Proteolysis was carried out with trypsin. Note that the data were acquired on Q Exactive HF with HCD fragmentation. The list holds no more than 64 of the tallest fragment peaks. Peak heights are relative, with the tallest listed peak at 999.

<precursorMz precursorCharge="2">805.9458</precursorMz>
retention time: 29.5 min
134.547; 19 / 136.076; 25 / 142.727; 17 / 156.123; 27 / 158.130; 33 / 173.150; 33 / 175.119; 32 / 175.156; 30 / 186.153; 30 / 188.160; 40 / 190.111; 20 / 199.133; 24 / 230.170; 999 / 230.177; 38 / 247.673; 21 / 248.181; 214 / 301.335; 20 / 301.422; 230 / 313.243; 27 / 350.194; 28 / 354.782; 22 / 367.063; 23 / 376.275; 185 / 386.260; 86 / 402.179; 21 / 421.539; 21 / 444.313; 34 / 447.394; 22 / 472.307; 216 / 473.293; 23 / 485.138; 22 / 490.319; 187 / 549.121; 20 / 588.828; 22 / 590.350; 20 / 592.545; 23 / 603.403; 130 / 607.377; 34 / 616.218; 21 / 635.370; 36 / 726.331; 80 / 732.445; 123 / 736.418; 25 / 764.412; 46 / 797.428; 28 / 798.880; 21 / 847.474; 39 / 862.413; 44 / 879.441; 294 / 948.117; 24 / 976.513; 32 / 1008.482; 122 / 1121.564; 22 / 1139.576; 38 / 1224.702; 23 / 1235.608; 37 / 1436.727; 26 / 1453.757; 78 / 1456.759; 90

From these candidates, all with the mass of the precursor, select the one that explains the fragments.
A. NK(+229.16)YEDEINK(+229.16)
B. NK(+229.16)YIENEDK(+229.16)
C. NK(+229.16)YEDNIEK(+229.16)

Answer: A, NK(+229.16)YEDEINK(+229.16). Matched b and y ions stand at 14 for A, 6 for B and 10 for C.

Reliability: 0.99
Explained peaks:
imm. Y: 136.08
cleaved tag: 230.17
y1: 376.28
a2: 444.31
b2: 472.31
y2-NH3: 473.29
y2: 490.32
y3: 603.40
a3: 607.38
b3: 635.37
y4: 732.45
a4: 736.42
b4: 764.41
prec-NH3++: 797.43
y5: 847.47
b5-NH3: 862.41
b5: 879.44
y6: 976.51
b6: 1008.48
b7: 1121.56
y7: 1139.58
b8: 1235.61